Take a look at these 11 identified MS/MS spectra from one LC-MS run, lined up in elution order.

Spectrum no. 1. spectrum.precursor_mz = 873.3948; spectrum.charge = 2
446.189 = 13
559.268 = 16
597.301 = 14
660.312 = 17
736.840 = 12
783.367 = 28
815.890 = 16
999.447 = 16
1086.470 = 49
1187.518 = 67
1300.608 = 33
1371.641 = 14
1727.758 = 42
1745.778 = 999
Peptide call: DSATAITSTDGEHLGDR (99%)
Modified residues: none
Precursor mass error: -6.5 ppm
Matched intensity: 97%
Protein: Uncharacterized protein (PDIGIT_LOCUS15501, A0A9W4UWN1)
Protein's organism: Periconia digitata
Fragment matches:
| m/z | ion |
|---|---|
| 446.189 | b5 |
| 559.268 | b6 |
| 597.301 | y5 |
| 660.312 | b7 |
| 736.840 | y14^2 |
| 783.367 | y7 |
| 815.890 | y16^2 |
| 999.447 | y9 |
| 1086.470 | y10 |
| 1187.518 | y11 |
| 1300.608 | y12 |
| 1371.641 | y13 |
| 1745.778 | parent |

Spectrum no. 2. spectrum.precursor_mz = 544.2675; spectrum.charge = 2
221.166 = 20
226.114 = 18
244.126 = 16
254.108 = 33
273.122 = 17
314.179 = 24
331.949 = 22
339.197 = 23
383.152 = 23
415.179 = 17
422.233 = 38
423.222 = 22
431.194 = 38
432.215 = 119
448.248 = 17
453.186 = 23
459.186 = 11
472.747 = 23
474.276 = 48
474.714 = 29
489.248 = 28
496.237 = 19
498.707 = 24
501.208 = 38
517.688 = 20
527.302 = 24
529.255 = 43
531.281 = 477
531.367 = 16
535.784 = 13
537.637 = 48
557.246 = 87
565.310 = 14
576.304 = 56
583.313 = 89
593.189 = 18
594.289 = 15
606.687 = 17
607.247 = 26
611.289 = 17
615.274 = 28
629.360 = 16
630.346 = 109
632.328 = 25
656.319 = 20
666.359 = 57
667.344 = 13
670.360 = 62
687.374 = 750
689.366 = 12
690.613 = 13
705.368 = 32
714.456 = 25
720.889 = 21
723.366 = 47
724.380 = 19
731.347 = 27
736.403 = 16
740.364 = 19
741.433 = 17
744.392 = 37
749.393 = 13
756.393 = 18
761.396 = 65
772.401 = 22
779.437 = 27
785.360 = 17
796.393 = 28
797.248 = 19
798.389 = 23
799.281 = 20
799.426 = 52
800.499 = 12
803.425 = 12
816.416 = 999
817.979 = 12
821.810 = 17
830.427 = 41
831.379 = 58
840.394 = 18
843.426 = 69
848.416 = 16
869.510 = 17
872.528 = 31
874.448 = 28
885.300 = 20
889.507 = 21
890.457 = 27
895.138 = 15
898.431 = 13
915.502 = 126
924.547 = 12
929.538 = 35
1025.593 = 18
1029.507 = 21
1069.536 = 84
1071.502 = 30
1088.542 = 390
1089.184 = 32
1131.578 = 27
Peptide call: DGVEGVVEGAR (99%)
Modified residues: none
Precursor mass error: -9.3 ppm
Matched intensity: 50%
Protein: Mis12 domain-containing protein (PDIGIT_LOCUS9588, A0A9W4XSZ9)
Protein's organism: Periconia digitata
Fragment matches:
| m/z | ion |
|---|---|
| 244.126 | a3 |
| 254.108 | b3-H2O |
| 383.152 | b4-H2O |
| 432.215 | y4 |
| 529.255 | a6 |
| 531.281 | y5 |
| 557.246 | b6 |
| 630.346 | y6 |
| 656.319 | b7 |
| 670.360 | y7-NH3 |
| 687.374 | y7 |
| 785.360 | b8 |
| 798.389 | y8-H2O |
| 816.416 | y8 |

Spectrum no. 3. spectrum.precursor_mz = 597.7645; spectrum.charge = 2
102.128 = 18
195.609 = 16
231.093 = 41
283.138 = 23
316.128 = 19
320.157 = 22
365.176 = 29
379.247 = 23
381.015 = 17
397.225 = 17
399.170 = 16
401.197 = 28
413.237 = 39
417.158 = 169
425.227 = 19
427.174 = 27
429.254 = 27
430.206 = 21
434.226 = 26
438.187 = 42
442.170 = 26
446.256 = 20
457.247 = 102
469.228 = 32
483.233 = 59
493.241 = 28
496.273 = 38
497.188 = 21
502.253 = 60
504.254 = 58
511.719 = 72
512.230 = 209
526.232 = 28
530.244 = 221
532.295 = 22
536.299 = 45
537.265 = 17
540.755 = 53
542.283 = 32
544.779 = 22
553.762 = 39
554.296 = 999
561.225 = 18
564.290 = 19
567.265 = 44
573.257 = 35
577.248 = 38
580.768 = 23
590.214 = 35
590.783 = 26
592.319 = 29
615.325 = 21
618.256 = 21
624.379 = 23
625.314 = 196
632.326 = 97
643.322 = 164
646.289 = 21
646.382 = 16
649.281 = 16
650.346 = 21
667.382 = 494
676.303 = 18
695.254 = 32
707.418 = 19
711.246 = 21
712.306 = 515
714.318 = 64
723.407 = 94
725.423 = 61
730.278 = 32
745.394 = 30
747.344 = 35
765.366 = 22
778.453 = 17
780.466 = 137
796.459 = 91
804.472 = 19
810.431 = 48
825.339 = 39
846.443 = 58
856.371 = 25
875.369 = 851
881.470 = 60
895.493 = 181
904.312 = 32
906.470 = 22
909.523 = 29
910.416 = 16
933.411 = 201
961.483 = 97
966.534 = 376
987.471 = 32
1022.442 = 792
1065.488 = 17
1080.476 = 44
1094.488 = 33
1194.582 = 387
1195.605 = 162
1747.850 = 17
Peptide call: TAFYDYASEK (85%)
Modified residues: none
Precursor mass error: -8.0 ppm
Matched intensity: 26%
Protein: AMP deaminase (PDIGIT_LOCUS4645, A0A9W4UAY7)
Protein's organism: Periconia digitata
Fragment matches:
| m/z | ion |
|---|---|
| 320.157 | b3 |
| 434.226 | y4 |
| 438.187 | y7^2 |
| 511.719 | y8^2 |
| 712.306 | y6 |
| 875.369 | y7 |
| 1022.442 | y8 |

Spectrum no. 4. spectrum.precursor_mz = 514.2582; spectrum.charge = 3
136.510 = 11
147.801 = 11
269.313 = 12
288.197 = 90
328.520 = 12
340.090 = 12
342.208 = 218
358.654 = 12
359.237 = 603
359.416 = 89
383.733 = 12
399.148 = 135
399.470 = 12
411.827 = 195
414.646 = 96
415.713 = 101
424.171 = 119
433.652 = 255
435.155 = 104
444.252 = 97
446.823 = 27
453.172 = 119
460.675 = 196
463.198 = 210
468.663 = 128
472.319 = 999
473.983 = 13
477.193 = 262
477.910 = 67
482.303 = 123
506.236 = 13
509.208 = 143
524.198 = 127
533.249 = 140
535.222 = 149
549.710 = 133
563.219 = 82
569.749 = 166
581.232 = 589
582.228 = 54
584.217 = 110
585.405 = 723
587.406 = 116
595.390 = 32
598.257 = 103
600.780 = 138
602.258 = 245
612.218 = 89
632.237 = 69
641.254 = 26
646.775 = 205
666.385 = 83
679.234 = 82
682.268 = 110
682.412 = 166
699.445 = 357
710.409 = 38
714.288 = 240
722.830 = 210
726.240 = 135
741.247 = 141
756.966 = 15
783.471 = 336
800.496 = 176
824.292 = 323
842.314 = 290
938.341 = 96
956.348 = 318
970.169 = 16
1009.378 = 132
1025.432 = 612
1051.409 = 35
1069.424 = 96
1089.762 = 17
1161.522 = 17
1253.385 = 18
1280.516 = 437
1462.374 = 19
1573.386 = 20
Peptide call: EAHDAGC(+57.02)TNILALR (90%)
Modified residues: carbamidomethylation on C7
Precursor mass error: +4.1 ppm
Matched intensity: 47%
Protein: MTHFR SAM-binding regulatory domain-containing protein (PDIGIT_LOCUS10326, A0A9W4UM79)
Protein's organism: Periconia digitata
Fragment matches:
| m/z | ion |
|---|---|
| 342.208 | y3-NH3 |
| 359.237 | y3 |
| 435.155 | b4-H2O |
| 453.172 | b4 |
| 472.319 | y4 |
| 535.222 | b10^2 |
| 563.219 | b6-H2O |
| 581.232 | b6 |
| 585.405 | y5 |
| 682.412 | y6-NH3 |
| 699.445 | y6 |
| 783.471 | y7-NH3 |
| 800.496 | y7 |
| 824.292 | b8-H2O |
| 842.314 | b8 |
| 938.341 | b9-H2O |
| 956.348 | b9 |
| 1051.409 | b10-H2O |
| 1069.424 | b10 |

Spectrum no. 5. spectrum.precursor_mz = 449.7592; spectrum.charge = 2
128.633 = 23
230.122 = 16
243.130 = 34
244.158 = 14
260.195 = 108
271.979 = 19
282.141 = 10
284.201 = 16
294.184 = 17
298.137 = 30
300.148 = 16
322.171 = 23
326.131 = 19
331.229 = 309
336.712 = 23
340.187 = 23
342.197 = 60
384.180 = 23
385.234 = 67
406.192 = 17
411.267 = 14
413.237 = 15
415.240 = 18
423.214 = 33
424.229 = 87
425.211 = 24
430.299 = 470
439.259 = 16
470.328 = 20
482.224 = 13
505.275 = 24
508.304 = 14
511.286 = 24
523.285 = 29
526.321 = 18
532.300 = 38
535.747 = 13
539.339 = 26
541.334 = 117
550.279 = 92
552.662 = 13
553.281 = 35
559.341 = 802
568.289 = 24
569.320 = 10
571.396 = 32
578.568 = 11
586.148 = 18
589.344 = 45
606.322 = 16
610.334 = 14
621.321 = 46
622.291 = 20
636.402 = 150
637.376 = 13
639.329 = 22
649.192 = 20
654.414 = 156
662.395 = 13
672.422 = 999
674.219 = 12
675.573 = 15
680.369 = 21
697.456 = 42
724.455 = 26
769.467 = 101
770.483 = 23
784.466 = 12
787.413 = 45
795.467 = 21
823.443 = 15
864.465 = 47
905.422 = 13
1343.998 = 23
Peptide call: EPLEVALK (99%)
Modified residues: none
Precursor mass error: -14.8 ppm
Matched intensity: 72%
Protein: Uncharacterized protein (PDIGIT_LOCUS7292, A0A9W4XQX5)
Protein's organism: Periconia digitata
Fragment matches:
| m/z | ion |
|---|---|
| 243.130 | int(LE) |
| 260.195 | y2 |
| 322.171 | b3-H2O |
| 331.229 | y3 |
| 336.712 | y6^2 |
| 340.187 | b3 |
| 342.197 | int(LEV) |
| 385.234 | y7^2 |
| 413.237 | int(LEVA) |
| 430.299 | y4 |
| 541.334 | y5-H2O |
| 550.279 | b5-H2O |
| 559.341 | y5 |
| 568.289 | b5 |
| 621.321 | b6-H2O |
| 639.329 | b6 |
| 654.414 | y6-H2O |
| 672.422 | y6 |
| 769.467 | y7 |

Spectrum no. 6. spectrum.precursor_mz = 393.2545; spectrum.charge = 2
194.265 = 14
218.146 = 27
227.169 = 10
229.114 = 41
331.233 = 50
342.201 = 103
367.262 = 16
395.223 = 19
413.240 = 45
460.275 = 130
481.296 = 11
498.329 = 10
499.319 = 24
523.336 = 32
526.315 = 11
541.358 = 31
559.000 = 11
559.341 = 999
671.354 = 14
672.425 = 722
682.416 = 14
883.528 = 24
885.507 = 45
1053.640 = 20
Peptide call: LLVELAK (99%)
Modified residues: none
Precursor mass error: -14.5 ppm
Matched intensity: 86%
Protein: Glucose-6-phosphate isomerase (PDIGIT_LOCUS10794, A0A9W4UKJ0)
Protein's organism: Periconia digitata
Fragment matches:
| m/z | ion |
|---|---|
| 218.146 | y2 |
| 331.233 | y3 |
| 342.201 | int(LVE) |
| 413.240 | int(VELA) |
| 460.275 | y4 |
| 559.341 | y5 |
| 672.425 | y6 |

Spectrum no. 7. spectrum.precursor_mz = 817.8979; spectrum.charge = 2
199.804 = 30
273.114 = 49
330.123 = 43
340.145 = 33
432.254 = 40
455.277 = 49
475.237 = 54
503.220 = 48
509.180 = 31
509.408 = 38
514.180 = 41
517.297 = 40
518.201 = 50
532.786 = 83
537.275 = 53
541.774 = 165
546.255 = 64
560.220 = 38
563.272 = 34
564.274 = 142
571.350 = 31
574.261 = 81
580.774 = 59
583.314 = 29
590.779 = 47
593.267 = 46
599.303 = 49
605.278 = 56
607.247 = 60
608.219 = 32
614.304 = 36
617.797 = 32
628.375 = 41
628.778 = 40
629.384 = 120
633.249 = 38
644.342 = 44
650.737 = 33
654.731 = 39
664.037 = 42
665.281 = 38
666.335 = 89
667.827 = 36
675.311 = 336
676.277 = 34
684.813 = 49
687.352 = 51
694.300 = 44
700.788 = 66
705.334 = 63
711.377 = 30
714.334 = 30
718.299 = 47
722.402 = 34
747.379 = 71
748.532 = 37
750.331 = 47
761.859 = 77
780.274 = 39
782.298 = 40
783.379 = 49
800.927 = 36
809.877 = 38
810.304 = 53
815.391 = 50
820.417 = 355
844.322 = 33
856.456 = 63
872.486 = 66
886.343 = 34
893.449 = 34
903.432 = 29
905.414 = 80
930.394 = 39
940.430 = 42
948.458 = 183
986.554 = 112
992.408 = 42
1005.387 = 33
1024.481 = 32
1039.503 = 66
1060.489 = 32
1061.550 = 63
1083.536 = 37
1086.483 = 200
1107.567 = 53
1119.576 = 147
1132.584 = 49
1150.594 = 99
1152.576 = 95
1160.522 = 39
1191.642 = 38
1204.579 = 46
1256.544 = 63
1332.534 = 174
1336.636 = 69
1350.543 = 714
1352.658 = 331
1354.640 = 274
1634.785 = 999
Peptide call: LMEEAIQGSIAETSR (90%)
Modified residues: none
Precursor mass error: -10.3 ppm
Matched intensity: 23%
Protein: Glycosyltransferase family 28 N-terminal domain-containing protein (PDIGIT_LOCUS12945, A0A9W4UP68)
Protein's organism: Periconia digitata
Fragment matches:
| m/z | ion |
|---|---|
| 503.220 | b4 |
| 546.255 | y5-NH3 |
| 563.272 | y5 |
| 574.261 | b5 |
| 815.391 | b7 |
| 820.417 | y8 |
| 948.458 | y9 |
| 1061.550 | y10 |
| 1132.584 | y11 |
| 1634.785 | parent |

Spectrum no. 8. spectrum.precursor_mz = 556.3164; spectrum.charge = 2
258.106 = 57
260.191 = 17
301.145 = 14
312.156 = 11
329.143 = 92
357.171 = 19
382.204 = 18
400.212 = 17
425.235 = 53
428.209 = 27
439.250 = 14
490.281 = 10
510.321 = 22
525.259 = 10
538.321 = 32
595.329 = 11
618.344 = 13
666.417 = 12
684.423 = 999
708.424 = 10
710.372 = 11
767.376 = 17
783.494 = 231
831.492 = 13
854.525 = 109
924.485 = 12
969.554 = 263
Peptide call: AADAVPDIVLK (99%)
Modified residues: none
Precursor mass error: -9.2 ppm
Matched intensity: 92%
Protein: Uncharacterized protein (PDIGIT_LOCUS12873, A0A9W4XT57)
Protein's organism: Periconia digitata
Fragment matches:
| m/z | ion |
|---|---|
| 258.106 | b3 |
| 260.191 | y2 |
| 329.143 | b4 |
| 357.171 | int(ADAV) |
| 400.212 | a5 |
| 425.235 | int(VPDI) |
| 428.209 | b5 |
| 525.259 | b6 |
| 538.321 | int(PDIVL) |
| 666.417 | y6-H2O |
| 684.423 | y6 |
| 783.494 | y7 |
| 854.525 | y8 |
| 969.554 | y9 |

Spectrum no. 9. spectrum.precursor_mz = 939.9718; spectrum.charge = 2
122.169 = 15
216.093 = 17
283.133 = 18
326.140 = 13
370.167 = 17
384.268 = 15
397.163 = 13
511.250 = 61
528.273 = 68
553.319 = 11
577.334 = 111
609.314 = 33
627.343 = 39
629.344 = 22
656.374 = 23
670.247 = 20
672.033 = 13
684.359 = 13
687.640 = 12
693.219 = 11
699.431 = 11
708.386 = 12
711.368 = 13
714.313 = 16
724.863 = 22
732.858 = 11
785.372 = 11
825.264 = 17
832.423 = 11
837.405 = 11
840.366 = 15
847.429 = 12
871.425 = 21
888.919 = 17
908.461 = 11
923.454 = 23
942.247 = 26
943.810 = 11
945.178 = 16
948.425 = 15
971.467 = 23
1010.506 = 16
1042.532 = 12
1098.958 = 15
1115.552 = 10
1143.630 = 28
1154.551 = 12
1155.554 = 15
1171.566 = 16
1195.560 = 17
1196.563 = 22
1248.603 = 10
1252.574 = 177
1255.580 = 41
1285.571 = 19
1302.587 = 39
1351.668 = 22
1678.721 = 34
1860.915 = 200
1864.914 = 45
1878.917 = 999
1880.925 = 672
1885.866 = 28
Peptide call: QSGAALVGGETAEMPGIYK (90%)
Modified residues: none
Precursor mass error: +5.2 ppm
Matched intensity: 53%
Protein: Homoserine kinase (PDIGIT_LOCUS7886, A0A9W4UHJ0)
Protein's organism: Periconia digitata
Fragment matches:
| m/z | ion |
|---|---|
| 326.140 | b4-H2O |
| 511.250 | b6-NH3 |
| 528.273 | b6 |
| 577.334 | y5 |
| 627.343 | b7 |
| 656.374 | a8 |
| 684.359 | b8 |
| 708.386 | y6 |
| 832.423 | y17^2 |
| 837.405 | y7 |
| 908.461 | y8 |
| 971.467 | b11 |
| 1042.532 | b12 |
| 1154.551 | b13-NH3 |
| 1155.554 | b13-NH3 iso1 |
| 1171.566 | b13 |
| 1195.560 | y11 |
| 1196.563 | y11 iso1 |
| 1252.574 | y12 |
| 1285.571 | b14-NH3 |
| 1302.587 | b14 |
| 1351.668 | y13 |
| 1878.917 | parent |

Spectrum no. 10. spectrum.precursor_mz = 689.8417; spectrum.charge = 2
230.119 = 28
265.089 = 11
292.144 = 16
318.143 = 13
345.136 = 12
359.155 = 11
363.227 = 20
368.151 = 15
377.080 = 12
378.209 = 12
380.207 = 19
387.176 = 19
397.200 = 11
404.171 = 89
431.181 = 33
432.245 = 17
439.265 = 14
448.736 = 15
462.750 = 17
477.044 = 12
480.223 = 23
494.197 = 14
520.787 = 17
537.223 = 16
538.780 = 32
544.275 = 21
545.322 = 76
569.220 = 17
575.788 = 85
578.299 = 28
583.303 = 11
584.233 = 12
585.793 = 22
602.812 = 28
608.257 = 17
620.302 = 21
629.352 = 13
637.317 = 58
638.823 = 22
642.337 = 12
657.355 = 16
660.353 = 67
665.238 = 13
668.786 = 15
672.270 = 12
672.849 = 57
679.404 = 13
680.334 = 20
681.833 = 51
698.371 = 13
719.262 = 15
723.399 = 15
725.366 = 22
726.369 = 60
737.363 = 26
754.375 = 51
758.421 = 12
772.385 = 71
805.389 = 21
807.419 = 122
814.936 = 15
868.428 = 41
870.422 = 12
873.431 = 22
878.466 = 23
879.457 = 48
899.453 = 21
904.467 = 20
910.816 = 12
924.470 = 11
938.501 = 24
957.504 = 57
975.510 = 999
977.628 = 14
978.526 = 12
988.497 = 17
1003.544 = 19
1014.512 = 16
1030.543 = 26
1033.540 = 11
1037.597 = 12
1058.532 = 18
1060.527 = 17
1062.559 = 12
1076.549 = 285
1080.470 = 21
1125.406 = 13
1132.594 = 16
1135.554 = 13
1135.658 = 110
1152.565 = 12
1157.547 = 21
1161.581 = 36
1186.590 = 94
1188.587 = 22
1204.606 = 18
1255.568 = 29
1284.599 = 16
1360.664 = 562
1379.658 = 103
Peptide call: SSQTPAFDLLDGK (99%)
Modified residues: none
Precursor mass error: -6.4 ppm
Matched intensity: 46%
Protein: Beta-lactamase-related domain-containing protein (PDIGIT_LOCUS13960, A0A9W4XU56)
Protein's organism: Periconia digitata
Fragment matches:
| m/z | ion |
|---|---|
| 404.171 | b4 |
| 432.245 | y4 |
| 538.780 | y10^2 |
| 544.275 | int(PAFDL) |
| 545.322 | y5 |
| 602.812 | y11^2 |
| 637.317 | y12-H2O^2 |
| 642.337 | y6-H2O |
| 657.355 | int(PAFDLL) |
| 660.353 | y6 |
| 807.419 | y7 |
| 878.466 | y8 |
| 957.504 | y9-H2O |
| 975.510 | y9 |
| 1058.532 | y10-H2O |
| 1060.527 | b10 |
| 1076.549 | y10 |
| 1157.547 | b11-H2O |
| 1186.590 | y11-H2O |
| 1204.606 | y11 |

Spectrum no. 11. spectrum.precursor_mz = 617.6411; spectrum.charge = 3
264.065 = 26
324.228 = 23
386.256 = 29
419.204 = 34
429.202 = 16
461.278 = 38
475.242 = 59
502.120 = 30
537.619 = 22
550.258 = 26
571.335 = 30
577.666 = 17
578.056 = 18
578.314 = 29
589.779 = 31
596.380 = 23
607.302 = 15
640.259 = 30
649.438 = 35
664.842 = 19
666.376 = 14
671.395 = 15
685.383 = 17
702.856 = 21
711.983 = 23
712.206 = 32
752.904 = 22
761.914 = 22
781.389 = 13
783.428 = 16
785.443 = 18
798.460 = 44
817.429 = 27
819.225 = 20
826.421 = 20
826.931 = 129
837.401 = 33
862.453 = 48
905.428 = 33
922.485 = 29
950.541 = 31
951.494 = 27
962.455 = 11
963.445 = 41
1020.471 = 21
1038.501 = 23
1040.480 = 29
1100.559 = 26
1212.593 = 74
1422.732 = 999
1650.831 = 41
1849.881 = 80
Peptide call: EAEVPLLHGFEEDPLR (90%)
Modified residues: none
Precursor mass error: -10.6 ppm
Matched intensity: 49%
Protein: Uncharacterized protein (PDIGIT_LOCUS920, A0A9W4XJZ1)
Protein's organism: Periconia digitata
Fragment matches:
| m/z | ion |
|---|---|
| 324.228 | int(PLL) |
| 429.202 | b4 |
| 550.258 | y9^2 |
| 702.856 | y12-H2O^2 |
| 905.428 | y7 |
| 962.455 | y8 |
| 1212.593 | y10 |
| 1422.732 | y12 |
| 1650.831 | y14 |

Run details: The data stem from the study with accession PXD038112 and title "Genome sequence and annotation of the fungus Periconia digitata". Sample species: Periconia digitata. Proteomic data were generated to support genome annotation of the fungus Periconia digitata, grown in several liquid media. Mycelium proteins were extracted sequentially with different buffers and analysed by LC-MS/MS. Recorded for this sample: strain: Y3 (CNCM I-4278); material: mycelium. Proteolysis: trypsin. Instrument used: timsTOF Pro.